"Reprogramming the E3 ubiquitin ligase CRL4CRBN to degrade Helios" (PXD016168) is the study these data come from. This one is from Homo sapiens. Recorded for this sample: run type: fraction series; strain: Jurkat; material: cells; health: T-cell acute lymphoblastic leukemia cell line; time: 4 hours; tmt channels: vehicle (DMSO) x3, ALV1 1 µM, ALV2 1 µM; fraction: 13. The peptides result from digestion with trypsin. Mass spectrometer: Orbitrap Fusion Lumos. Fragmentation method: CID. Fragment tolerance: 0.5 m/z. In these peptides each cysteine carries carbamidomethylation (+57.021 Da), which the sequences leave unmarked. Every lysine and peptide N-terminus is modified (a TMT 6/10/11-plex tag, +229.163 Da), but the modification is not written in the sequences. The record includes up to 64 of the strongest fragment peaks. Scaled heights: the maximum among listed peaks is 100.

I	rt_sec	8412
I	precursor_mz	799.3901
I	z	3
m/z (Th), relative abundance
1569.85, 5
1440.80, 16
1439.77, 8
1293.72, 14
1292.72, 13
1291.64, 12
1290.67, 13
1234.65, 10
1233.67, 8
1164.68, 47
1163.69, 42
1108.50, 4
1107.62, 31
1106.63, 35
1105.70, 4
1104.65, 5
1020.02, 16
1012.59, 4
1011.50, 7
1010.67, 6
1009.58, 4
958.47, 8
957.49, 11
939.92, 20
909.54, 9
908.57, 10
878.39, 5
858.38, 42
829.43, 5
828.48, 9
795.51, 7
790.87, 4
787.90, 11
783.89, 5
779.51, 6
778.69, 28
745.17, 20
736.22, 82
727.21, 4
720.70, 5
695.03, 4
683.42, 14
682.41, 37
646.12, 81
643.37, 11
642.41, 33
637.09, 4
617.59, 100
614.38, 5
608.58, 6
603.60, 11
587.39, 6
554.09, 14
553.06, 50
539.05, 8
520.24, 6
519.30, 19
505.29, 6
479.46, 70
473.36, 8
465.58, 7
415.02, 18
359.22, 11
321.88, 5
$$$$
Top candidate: TSSHWEFEGPTIIYCPSR [99%]
Error: +0.6 ppm
Matched intensity: 65%
Backbone bonds with an ion: 12 of 17
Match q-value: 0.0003
From protein: Bifunctional 3'-5' exonuclease/ATP-dependent helicase WRN (WRN, Q14191)
Location: 757-774
Residues the ladder does not order: T1-H4, P16-R18
Labelled peaks: b4 2+ = 321.88, y3 = 359.22, b5 2+ = 415.02, b6 2+ = 479.46, y4 = 519.30, y4 isotope = 520.24, b7 2+ = 553.06, a4 = 614.38, b8 2+ = 617.59, b9-H2O 2+ = 637.09, b4 = 642.41, b4 isotope = 643.37, b9 2+ = 646.12, y5 = 682.41, y5 isotope = 683.42, y12 2+ = 720.70, b11 2+ = 745.17, y6 = 795.51, b5 = 828.48, b5 isotope = 829.43, b13 2+ = 858.38, y7 = 908.57, b14 2+ = 939.92, b6 = 957.49, y8 = 1009.58, b15-H2O 2+ = 1010.67, b7 = 1104.65, y9 = 1106.63, y10 = 1163.69, b8 = 1233.67, b9 = 1290.67, b9 isotope = 1291.64, y11 = 1292.72, y12 = 1439.77